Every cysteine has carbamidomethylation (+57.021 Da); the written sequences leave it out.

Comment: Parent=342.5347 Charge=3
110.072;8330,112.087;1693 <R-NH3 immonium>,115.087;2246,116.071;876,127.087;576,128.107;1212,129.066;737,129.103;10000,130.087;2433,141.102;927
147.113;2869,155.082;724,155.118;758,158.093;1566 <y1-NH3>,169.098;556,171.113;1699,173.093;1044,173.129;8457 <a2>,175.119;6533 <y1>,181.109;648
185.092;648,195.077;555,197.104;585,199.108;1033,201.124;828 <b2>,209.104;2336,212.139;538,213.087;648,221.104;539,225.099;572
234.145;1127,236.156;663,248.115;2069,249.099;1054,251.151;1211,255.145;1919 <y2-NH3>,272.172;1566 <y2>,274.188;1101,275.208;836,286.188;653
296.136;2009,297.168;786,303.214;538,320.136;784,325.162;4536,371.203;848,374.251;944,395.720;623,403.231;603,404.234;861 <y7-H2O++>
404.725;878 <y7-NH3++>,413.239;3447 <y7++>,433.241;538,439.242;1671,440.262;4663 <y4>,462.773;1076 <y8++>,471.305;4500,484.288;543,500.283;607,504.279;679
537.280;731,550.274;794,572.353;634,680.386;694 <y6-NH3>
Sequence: TVQTRPAPR (confident)
Modifications: none
Monoisotopic mass: 1024.5778 Da
Precursor mass error: +4.4 ppm
Intensity explained: 32%
Cleavages seen: 5 of 8
Taxon: Mus musculus
Residues the ladder does not order: Q3-R5, P6-A7

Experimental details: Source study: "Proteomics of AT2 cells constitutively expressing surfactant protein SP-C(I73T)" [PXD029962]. Organism of origin: Mus musculus. Sample conditions: strain: C57BL/6J; material: isolated lung alveolar type 2 cells; genotype: Sftpc I73T knock-in (I73T/CreERT). Proteins were proteolysed with trypsin. Fragment spectra were generated by HCD and measured on Q Exactive HF.